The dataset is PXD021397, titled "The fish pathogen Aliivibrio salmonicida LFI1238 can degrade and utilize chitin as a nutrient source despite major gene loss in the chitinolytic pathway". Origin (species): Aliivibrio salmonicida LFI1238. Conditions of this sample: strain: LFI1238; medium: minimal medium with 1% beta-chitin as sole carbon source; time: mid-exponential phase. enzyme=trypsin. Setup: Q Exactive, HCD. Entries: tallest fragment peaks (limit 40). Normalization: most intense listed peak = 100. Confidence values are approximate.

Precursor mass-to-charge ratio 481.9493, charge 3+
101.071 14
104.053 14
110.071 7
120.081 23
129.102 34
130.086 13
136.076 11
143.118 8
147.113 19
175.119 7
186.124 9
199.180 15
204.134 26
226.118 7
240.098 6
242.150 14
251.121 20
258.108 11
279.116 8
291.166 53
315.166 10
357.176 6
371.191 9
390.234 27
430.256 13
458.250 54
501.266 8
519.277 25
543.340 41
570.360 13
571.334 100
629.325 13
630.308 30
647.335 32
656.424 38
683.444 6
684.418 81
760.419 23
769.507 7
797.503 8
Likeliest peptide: RGPFLLIQEVSGK
Estimated confidence: confident, 99%
Alternative assignments: none
PTMs: none
Molecular formula: C66H110N18O18
Error: +1.1 ppm
Share of listed intensity explained: 86%
Bonds covered: 9 of 12
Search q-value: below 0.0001
Organism: Aliivibrio salmonicida
Assignments: 571.334 (b5) | 684.418 (b6) | 458.250 (b4) | 291.166 (y3) | 543.340 (a5) | 656.424 (a6) | 129.102 (y1-H2O) | 647.335 (y6) | 630.308 (y6-NH3) | 390.234 (y4) | 204.134 (y2) | 519.277 (y5) | 760.419 (y7) | 120.081 (Imm-F) | 147.113 (y1) | 242.150 (internal IQ) | 101.071 (Imm-Q) | 130.086 (y1-NH3) | 629.325 (y6-H2O) | 430.256 (a4) | 258.108 (internal QE) | 315.166 (y6-H2O++) | 371.191 (internal IQE) | 186.124 (y2-H2O) | 797.503 (b7) | 501.266 (y5-H2O) | 769.507 (a7) | 357.176 (internal QEV) | 240.098 (internal QE-H2O)